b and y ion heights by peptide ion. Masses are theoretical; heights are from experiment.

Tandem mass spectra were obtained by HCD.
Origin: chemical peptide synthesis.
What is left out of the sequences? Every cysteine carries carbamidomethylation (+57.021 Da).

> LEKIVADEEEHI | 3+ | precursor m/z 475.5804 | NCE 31
(132.102,130) <y1>
(243.134,589) <b2>
(269.161,999) <y2>
(292.194,50) <b5(2+)>
(327.713,40) <b6(2+)>
(371.229,569) <b3>
(385.226,140) <b7(2+)>
(386.161,60) <y6(2+)>
(398.203,430) <y3>
(421.680,30) <y7(2+)>
(484.313,480) <b4>
(527.246,519) <y4>
(583.381,310) <b5>
(591.804,390) <y10(2+)>
(647.320,260) <b11(2+)>
(654.419,110) <b6>
(656.289,689) <y5>
(769.445,140) <b7>
(771.316,899) <y6>
(842.353,679) <y7>
(941.421,509) <y8>
(1054.505,260) <y9>

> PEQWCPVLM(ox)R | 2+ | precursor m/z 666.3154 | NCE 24
(175.119,110) <y1>
(227.103,390) <b2>
(322.154,80) <y2>
(355.161,739) <b3>
(396.199,40) <y6(2+)>
(435.238,150) <y3>
(489.238,30) <y7(2+)>
(541.241,260) <b4>
(553.268,310) <y8(2+)>
(617.789,60) <y9(2+)>
(631.360,999) <y5>
(701.271,330) <b5>
(791.390,659) <y6>
(897.392,60) <b7>
(977.470,649) <y7>
(1010.476,40) <b8>
(1105.528,350) <y8>
(1157.512,30) <b9>
(1234.571,70) <y9>

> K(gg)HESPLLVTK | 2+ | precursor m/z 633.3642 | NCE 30
(147.113,280) <y1>
(248.160,999) <y2>
(347.229,350) <y3>
(380.204,589) <b2>
(403.711,80) <b6(2+)>
(460.253,300) <b7(2+)>
(460.313,100) <y4>
(509.247,240) <b3>
(509.788,190) <b8(2+)>
(512.295,400) <y9(2+)>
(560.311,120) <b9(2+)>
(573.397,10) <y5>
(596.279,170) <b4>
(670.450,180) <y6>
(757.482,240) <y7>
(806.416,360) <b6>
(886.524,619) <y8>
(919.500,739) <b7>
(1018.568,739) <b8>
(1023.583,210) <y9>
(1119.616,160) <b9>

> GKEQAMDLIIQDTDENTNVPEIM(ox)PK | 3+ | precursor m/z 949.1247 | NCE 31
(147.113,80) <y1>
(186.124,90) <b2>
(244.166,300) <y2>
(315.166,40) <b3>
(365.694,60) <y6(2+)>
(391.201,220) <y3>
(443.225,30) <b4>
(504.285,130) <y4>
(514.262,70) <b5>
(633.328,50) <y5>
(645.302,90) <b6>
(730.380,999) <y6>
(760.329,130) <b7>
(829.449,100) <y7>
(873.413,190) <b8>
(943.492,130) <y8>
(986.498,360) <b9>
(1044.539,70) <y9>
(1099.582,290) <b10>
(1158.582,50) <y10>
(1227.640,40) <b11>
(1287.625,40) <y11>
(1330.625,20) <y23(2+)>
(1342.667,20) <b12>
(1402.652,20) <y12>
(1618.726,20) <y14>

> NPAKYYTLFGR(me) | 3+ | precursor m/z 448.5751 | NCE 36
(189.135,200) <y1>
(197.116,40) <y3(2+)>
(212.103,70) <b2>
(246.156,290) <y2>
(283.140,40) <b3>
(393.224,999) <y3>
(506.309,410) <y4>
(574.298,30) <b5>
(607.356,200) <y5>
(770.420,120) <y6>
(933.483,130) <y7>

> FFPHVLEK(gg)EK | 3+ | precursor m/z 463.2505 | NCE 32
(147.113,130) <y1>
(265.132,30) <b4(2+)>
(276.155,90) <y2>
(295.144,100) <b2>
(324.172,70) <y4(2+)>
(498.777,999) <y7(2+)>
(518.293,220) <y3>
(529.256,40) <b4>
(547.304,929) <y8(2+)>
(620.838,90) <y9(2+)>
(628.324,20) <b5>
(647.336,220) <y4>
(760.420,779) <y5>
(859.488,859) <y6>
(996.547,160) <y7>

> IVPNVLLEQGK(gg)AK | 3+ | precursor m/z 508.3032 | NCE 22
(213.160,170) <b2>
(218.150,10) <y2>
(323.188,10) <y5(2+)>
(424.255,40) <b4>
(517.309,60) <y4>
(523.324,20) <b5>
(636.408,20) <b6>
(645.368,50) <y5>
(655.875,999) <y11(2+)>
(705.409,30) <y12(2+)>
(774.410,40) <y6>
(887.495,30) <y7>
(1000.579,20) <y8>

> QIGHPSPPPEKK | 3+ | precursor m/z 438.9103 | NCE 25
(138.108,30) <y2(2+)>
(147.113,170) <y1>
(242.150,40) <b2>
(275.208,280) <y2>
(299.682,60) <y5(2+)>
(310.661,100) <b6(2+)>
(348.208,999) <y6(2+)>
(391.724,30) <y7(2+)>
(404.250,30) <y3>
(407.714,20) <b8(2+)>
(436.230,100) <b4>
(440.250,609) <y8(2+)>
(501.303,849) <y4>
(508.780,30) <y9(2+)>
(537.291,280) <y10(2+)>
(584.809,30) <b11(2+)>
(593.833,110) <y11(2+)>
(598.356,699) <y5>
(620.315,80) <b6>
(695.409,809) <y6>
(782.441,60) <y7>
(879.493,210) <y8>
(1040.516,10) <b10>

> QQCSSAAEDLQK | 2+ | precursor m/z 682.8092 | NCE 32
(147.113,470) <y1>
(257.124,519) <b2>
(275.171,460) <y2>
(388.255,549) <y3>
(417.155,130) <b3>
(503.282,599) <y4>
(504.187,20) <b4>
(554.751,90) <y10(2+)>
(591.219,20) <b5>
(632.325,529) <y5>
(662.256,20) <b6>
(703.362,999) <y6>
(733.293,10) <b7>
(774.399,799) <y7>
(861.431,939) <y8>
(948.463,989) <y9>
(977.363,30) <b9>
(1108.494,919) <y10>
(1218.505,30) <b11>
(1236.552,20) <y11>

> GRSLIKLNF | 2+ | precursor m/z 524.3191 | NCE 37
(166.086,220) <y1>
(214.130,80) <b2>
(280.129,240) <y2>
(301.162,60) <b3>
(328.216,20) <b6(2+)>
(374.242,20) <y6(2+)>
(384.758,400) <b7(2+)>
(393.213,10) <y3>
(414.246,280) <b4>
(441.780,120) <b8(2+)>
(521.308,60) <y4>
(527.330,979) <b5>
(634.392,10) <y5>
(655.425,999) <b6>
(768.509,240) <b7>
(882.552,30) <b8>

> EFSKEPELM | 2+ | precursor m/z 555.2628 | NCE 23
(150.058,999) <y1>
(263.142,525) <y2>
(277.118,121) <b2>
(392.185,20) <y3>
(417.207,40) <y7(2+)>
(424.195,30) <b7(2+)>
(480.737,81) <b8(2+)>
(489.238,282) <y4>
(492.245,20) <b4>
(618.280,81) <y5>
(621.288,61) <b5>
(718.341,10) <b6>
(746.375,81) <y6>
(833.407,454) <y7>
(847.383,262) <b7>
(960.467,262) <b8>